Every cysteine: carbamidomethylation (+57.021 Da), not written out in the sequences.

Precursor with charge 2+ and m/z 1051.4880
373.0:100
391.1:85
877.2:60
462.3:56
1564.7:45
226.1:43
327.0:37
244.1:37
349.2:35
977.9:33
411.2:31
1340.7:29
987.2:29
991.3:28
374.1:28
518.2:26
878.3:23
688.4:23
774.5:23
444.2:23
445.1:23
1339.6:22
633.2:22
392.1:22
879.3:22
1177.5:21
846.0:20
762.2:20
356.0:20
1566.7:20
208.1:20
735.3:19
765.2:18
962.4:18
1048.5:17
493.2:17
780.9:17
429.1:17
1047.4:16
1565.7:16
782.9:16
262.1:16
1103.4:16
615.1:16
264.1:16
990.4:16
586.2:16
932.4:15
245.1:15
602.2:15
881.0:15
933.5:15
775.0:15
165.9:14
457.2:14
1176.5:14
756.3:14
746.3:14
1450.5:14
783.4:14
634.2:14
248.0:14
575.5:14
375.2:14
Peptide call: ENM[Oxidation]FPQYEDEDLILTTK
Reliability: secure
Molecular formula: C92H140N20O34S | Mass error: +2.5 ppm | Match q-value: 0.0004 | Neutral mass: 2100.961 Da | Order taken from the database: P5-Q6, E10-D11, T16-K17
Peak annotations:
373.0:100 <b3-H2O>
391.1:85 <b3>
877.2:60 <?>
462.3:56 <y4>
1564.7:45 <y13>
226.1:43 <b2-H2O>
327.0:37 <?>
244.1:37 <b2>
349.2:35 <y3>
977.9:33 <y16-H2O²⁺>
411.2:31 <?>
1340.7:29 <?>
987.2:29 <y16²⁺>
991.3:28 <?>
374.1:28 <?>
518.2:26 <?>
878.3:23 <?>
688.4:23 <y6>
774.5:23 <?>
444.2:23 <y4-H2O>
445.1:23 <?>
1339.6:22 <y11>
633.2:22 <?>
392.1:22 <b3 isotope>
879.3:22 <?>
1177.5:21 <?>
846.0:20 <?>
762.2:20 <?>
356.0:20 <?>
1566.7:20 <?>
208.1:20 <?>
735.3:19 <a6>
765.2:18 <?>
962.4:18 <?>
1048.5:17 <?>
493.2:17 <?>
780.9:17 <?>
429.1:17 <?>
1047.4:16 <y9>
1565.7:16 <y13 isotope>
782.9:16 <y13²⁺>
262.1:16 <?>
1103.4:16 <?>
615.1:16 <?>
264.1:16 <?>
990.4:16 <?>
586.2:16 <?>
932.4:15 <y8>
245.1:15 <?>
602.2:15 <?>
881.0:15 <?>
933.5:15 <?>
775.0:15 <?>
165.9:14 <?>
457.2:14 <?>
1176.5:14 <y10>
756.3:14 <?>
746.3:14 <b6-NH3>
1450.5:14 <?>
783.4:14 <?>
634.2:14 <?>
248.0:14 <y2>
575.5:14 <y5>
375.2:14 <?>

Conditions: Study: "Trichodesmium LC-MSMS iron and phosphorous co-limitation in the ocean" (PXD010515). organism=Trichodesmium erythraeum IMS101. Proteolysis was carried out with trypsin. Run on Orbitrap Fusion. Fragment m/z values are accurate only to about 0.5.